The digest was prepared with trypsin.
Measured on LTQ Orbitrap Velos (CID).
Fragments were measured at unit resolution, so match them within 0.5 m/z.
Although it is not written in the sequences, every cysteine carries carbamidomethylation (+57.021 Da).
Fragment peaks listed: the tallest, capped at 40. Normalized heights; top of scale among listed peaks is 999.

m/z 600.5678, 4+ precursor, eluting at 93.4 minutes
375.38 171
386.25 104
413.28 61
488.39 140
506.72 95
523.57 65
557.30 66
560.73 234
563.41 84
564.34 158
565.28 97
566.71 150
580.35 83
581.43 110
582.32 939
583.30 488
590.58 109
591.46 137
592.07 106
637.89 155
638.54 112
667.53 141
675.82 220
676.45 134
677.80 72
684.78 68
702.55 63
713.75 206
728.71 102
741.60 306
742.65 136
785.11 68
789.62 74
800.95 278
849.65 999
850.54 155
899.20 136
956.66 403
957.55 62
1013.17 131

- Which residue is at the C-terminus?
  Arginine, R.

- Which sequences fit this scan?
  TDGRTPNEIRDIISEVDILSR
Match confidence: 0.99

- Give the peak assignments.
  [(375.38, "y3"), (413.28, "b4-17"), (488.39, "y4"), (702.55, "y6"), (713.75, "b19^3"), (728.71, "y19^3"), (741.60, "b13^2"), (785.11, "b14^2"), (849.65, "b15^2"), (899.20, "b16^2"), (956.66, "b17^2"), (1013.17, "b18^2")]

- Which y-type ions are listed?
  y3, y4, y6 and y19.